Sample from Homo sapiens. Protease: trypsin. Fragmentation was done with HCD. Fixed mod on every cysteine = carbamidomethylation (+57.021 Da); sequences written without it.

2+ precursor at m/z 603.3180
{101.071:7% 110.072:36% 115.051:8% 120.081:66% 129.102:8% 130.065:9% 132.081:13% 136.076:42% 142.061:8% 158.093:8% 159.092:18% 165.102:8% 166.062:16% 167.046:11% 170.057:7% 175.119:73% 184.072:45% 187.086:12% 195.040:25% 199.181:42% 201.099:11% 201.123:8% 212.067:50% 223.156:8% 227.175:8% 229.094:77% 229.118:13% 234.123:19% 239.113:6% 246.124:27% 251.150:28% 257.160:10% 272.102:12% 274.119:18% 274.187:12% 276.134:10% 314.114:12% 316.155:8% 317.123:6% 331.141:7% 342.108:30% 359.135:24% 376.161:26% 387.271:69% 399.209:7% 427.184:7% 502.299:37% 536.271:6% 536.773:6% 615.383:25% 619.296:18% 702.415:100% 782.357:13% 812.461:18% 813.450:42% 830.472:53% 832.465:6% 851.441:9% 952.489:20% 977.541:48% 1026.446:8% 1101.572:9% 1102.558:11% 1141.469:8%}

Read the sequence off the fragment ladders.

Since the precursor at m/z 603.3180 has charge 2+, its neutral mass is 1204.621 Da.

y series, C-terminal end first, starting from the mass of water plus a proton (19.018):
y1 175.119: +156.101 = R
y2 274.187: +99.068 = V
y3 387.271: +113.084 = L/I
y4 502.299: +115.028 = D
y5 615.383: +113.084 = L/I
y6 702.415: +87.032 = S
y7 830.472: +128.057 = Q
y8 977.541: +147.069 = F
From the last y ion up to MH+: 228.09 = possibly M + P, or N + N

b series from the N-terminal end, starting value H+ (1.007):
b2 229.094: +228.087 = possibly M + P, or N + N
b3 376.161: +147.067 = F

The steps fix (228.087 Da)FQSLDLVR, where a mass stands for residues that they leave open. Read L as L or I.

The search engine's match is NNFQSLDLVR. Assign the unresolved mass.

Gap 228.087 -> NN (228.086)
Total: 1204.620 Da calculated, 1204.621 Da from the precursor.

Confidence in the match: 99%
Interpreted peaks: imm. Q (101.071) | imm. F (120.081) | y1-NH3 (158.093) | y1 (175.119) | a2 (201.099) | int SL (201.123) | b2-NH3 (212.067) | b2 (229.094) | int LD (229.118) | y2-NH3 (257.160) | y2 (274.187) | int FQ (276.134) | b3-NH3 (359.135) | b3 (376.161) | y3 (387.271) | y4 (502.299) | y5 (615.383) | y6 (702.415) | y7-H2O (812.461) | y7-NH3 (813.450) | y7 (830.472) | y8 (977.541)